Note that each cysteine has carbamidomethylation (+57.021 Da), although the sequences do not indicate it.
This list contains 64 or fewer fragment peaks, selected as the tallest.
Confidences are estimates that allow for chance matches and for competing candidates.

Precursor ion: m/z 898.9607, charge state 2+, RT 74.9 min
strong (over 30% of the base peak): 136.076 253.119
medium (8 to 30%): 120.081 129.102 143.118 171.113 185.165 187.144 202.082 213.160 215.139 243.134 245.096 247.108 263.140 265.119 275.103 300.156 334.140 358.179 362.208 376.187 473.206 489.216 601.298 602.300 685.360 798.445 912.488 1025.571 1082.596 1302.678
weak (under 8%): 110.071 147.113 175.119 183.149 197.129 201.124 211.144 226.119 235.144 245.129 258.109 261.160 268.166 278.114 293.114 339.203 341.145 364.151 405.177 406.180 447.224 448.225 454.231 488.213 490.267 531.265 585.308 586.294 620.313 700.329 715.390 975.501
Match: IVIDPM(+15.99)IGGLGYGIEYA 0.99
Mods: oxidation on M6; Theoretical neutral mass: 1795.9066 Da; Mass error: +0.1 ppm; Matched intensity: 41%; Cleavages seen: 8 of 16; Specificity: one end was not made by the enzyme; Stretches of unproven order: I1-V2, I3-M6, Y12-G13, I14-E15, Y16-A17
What each peak is: 136.076 (imm. Y) | 253.119 (y2) | 213.160 (b2) | 185.165 (a2) | 1302.678 (b13) | 358.179 (int PM(+15.99)I) | 1082.596 (b11) | 912.488 (b9) | 300.156 (int GIE) | 685.360 (b6) | 798.445 (b7) | 1025.571 (b10) | 473.206 (int IDPM(+15.99)) | 585.308 (int PM(+15.99)IGGL) | 278.114 (int GYG) | 364.151 (y3-H2O)

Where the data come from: Digestion was done with trypsin. Note that the data were acquired on Orbitrap Exploris 480 with HCD fragmentation.